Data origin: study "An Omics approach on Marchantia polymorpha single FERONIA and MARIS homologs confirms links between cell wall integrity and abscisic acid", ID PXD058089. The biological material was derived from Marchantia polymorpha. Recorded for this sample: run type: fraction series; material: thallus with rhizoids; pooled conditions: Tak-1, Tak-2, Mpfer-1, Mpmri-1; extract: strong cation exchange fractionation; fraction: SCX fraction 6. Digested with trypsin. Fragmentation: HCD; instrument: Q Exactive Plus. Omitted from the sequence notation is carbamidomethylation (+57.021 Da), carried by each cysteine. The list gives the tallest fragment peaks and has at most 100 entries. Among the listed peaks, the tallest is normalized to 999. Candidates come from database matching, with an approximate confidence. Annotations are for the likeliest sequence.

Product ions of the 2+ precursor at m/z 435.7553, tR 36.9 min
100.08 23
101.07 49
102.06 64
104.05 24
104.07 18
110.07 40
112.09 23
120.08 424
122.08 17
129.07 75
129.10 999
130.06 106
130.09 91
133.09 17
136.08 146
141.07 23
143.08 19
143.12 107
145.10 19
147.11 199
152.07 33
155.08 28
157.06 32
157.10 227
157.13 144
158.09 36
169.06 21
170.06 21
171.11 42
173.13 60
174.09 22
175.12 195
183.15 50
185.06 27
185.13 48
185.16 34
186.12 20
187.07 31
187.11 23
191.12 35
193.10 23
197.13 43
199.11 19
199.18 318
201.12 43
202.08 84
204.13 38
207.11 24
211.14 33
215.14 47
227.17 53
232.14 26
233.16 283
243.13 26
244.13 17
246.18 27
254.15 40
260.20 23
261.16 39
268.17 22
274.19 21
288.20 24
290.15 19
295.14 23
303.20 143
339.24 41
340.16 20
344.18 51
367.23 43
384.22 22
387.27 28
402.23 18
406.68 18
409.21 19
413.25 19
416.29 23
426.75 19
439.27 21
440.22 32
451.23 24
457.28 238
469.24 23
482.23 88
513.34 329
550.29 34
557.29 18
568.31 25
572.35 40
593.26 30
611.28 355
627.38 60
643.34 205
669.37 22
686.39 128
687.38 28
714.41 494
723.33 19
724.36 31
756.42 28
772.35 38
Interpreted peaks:
129.10: a2
130.09: y1-NH3
147.11: y1
157.10: b2
244.13: b3
246.18: y2
268.17: internal PIG
303.20: y3
340.16: b4-H2O
367.23: internal PIGV
416.29: y4
426.75: precursor-H2O 2+
513.34: y5
550.29: b6-H2O
568.31: b6
627.38: y6
714.41: y7
Candidate peptides:
1. GVSNPIGVK: near certain
Calculated monoisotopic mass: 869.4971 Da
Precursor error: -1.2 ppm
Source protein: Phospho-2-dehydro-3-deoxyheptonate aldolase (AXG93_4346s1040, A0A176WRX1)
Protein's organism: Marchantia polymorpha